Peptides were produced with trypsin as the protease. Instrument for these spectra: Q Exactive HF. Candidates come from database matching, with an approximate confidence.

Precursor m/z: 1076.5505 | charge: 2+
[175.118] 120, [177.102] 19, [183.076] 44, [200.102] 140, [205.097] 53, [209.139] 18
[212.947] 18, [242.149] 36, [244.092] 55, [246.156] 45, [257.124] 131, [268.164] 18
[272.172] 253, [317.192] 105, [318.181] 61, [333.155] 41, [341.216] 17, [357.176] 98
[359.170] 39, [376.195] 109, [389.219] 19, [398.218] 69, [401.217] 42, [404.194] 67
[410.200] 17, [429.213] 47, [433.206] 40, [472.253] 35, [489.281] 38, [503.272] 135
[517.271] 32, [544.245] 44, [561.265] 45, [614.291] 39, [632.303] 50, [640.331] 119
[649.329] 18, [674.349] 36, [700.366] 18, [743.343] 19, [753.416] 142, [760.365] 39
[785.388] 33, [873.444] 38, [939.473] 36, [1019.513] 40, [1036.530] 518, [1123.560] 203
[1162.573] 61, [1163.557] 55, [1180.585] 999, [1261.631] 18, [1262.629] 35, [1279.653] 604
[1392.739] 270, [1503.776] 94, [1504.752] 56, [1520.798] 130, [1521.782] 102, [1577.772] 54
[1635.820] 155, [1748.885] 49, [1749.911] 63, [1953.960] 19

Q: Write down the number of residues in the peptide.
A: 20 amino acid residues.

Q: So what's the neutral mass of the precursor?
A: Applying (m/z − 1.00728) × 2 yields 2151.086 Da.

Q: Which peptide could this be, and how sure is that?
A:
  AQGFIDQLVGSPGELHWAAR | secure, 99%

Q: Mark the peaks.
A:
- y1, 175.118
- internal GF-CO, 177.102
- b2-NH3, 183.076
- b2, 200.102
- internal GF, 205.097
- internal QL, 242.149
- internal DQ, 244.092
- y2, 246.156
- b3, 257.124
- y3, 317.192
- internal GFI, 318.181
- internal QGF, 333.155
- internal QLV, 341.216
- internal IDQ, 357.176
- a4, 376.195
- b4, 404.194
- internal GFID, 433.206
- a5, 489.281
- y4, 503.272
- b5, 517.271
- b6-H2O, 614.291
- b6, 632.303
- y5, 640.331
- y6, 753.416
- b7, 760.365
- b8, 873.444
- y8, 939.473
- y9-NH3, 1019.513
- y9, 1036.530
- y10, 1123.560
- y11-H2O, 1162.573
- y11-NH3, 1163.557
- y11, 1180.585
- y12-H2O, 1261.631
- y12-NH3, 1262.629
- y12, 1279.653
- y13, 1392.739
- y14-NH3, 1503.776
- y14, 1520.798
- y15, 1635.820

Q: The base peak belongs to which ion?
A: The peak at m/z 1180.585 is the ion y11, which here means the last 11 residues (GSPGELHWAAR), charge 1+.

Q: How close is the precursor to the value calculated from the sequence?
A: The error is +0.1 ppm, given a calculated m/z of 1076.5503.